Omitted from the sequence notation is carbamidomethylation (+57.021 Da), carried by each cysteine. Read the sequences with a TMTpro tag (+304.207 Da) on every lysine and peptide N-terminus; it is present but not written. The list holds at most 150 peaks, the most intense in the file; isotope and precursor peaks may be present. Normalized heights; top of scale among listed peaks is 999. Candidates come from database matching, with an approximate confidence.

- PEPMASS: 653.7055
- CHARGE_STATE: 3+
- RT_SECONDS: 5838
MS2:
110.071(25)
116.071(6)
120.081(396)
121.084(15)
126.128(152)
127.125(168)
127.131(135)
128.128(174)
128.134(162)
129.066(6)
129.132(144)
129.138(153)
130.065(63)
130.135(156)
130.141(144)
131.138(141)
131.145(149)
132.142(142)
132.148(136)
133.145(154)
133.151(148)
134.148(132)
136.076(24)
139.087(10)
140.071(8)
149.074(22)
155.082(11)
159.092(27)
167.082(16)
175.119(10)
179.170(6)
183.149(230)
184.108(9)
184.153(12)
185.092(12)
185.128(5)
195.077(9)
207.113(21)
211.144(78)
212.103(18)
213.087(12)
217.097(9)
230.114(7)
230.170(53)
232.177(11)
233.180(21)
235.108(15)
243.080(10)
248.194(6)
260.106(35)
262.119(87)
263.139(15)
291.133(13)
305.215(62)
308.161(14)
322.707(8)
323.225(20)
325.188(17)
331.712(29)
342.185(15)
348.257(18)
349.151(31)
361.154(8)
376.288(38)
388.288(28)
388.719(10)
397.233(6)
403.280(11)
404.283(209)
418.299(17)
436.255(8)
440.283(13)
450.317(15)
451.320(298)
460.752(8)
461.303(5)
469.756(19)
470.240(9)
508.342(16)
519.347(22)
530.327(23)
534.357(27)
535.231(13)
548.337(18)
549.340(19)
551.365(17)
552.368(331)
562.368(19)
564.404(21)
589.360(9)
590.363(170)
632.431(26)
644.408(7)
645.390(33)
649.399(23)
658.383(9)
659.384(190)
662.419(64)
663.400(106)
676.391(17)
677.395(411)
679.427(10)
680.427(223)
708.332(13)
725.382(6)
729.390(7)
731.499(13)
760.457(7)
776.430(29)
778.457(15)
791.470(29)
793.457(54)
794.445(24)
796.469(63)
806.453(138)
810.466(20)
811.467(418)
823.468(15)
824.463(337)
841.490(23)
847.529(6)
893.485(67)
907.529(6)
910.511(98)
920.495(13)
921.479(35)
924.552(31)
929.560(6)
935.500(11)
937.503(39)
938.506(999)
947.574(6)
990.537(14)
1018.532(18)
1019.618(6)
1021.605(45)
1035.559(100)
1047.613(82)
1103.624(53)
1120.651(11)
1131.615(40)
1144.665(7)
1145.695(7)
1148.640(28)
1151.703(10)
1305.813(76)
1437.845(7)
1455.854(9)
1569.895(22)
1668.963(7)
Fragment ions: y1 (451.32), y2 (552.37), y3 (680.43), y4 (811.47), y5 (924.55), y6 (1021.61), b1 (404.28), b2 (590.36), b3 (677.40), b4 (824.46), b5 (938.51), b6 (1035.56), b7 (1148.64), y2-18 (534.36), y3-18 (662.42), y3-17 (663.40), y3-18^2 (331.71), y4-18 (793.46), y4-17 (794.45), y4-18^2 (397.23), y5-17 (907.53), b3-18 (659.38), b4-18 (806.45), b5-18 (920.50), b5-17 (921.48), b6-17 (1018.53), b7-17 (1131.62), a1 (376.29), a2 (562.37), a3 (649.40), a4 (796.47), a5 (910.51), a7 (1120.65), int(PI-28) (183.15), int(NP-28) (184.11), int(SF-28) (207.11), int(PI) (211.14), int(NP) (212.10), int(SF-18) (217.10), int(QT) (230.11), int(SF) (235.11), int(MQ) (260.11), int(FN) (262.12), int(NPI) (325.19), int(PIM) (342.19), int(SFN) (349.15), int(MQT) (361.15), int(PIMQ) (470.24), int(WSFN) (535.23), imm. F (120.08), imm. W (159.09), intact tag (305.22), reporter (126.13), reporter (127.13), reporter (127.13), reporter (128.13), reporter (128.13), reporter (129.13), reporter (129.14), reporter (130.14), reporter (130.14), reporter (131.14), reporter (131.15), reporter (132.14), reporter (132.15), reporter (133.15), reporter (133.15), reporter (134.15), imm. F isotope (121.08), int(PI-28) isotope (184.15)
Match: VWSFNPIMQTK (99%)
Chemical formula: C79[13C]14H145N17[15N]4O22S | Calculated monoisotopic mass: 1958.0945 Da | Matched intensity: 85% | Cleavages seen: 10 of 10 | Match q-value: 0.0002 | Order not shown by the fragments: none

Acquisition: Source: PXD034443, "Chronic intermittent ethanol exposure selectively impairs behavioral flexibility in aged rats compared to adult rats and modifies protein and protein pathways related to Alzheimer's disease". Organism of origin: Rattus norvegicus. Sample details: material: hippocampus; time: young adult (8 weeks old at start); tmt mix: ethanol gavage and water gavage rats; fraction: 2. Proteins were cut into peptides with trypsin. Note that the instrument was Q Exactive HF.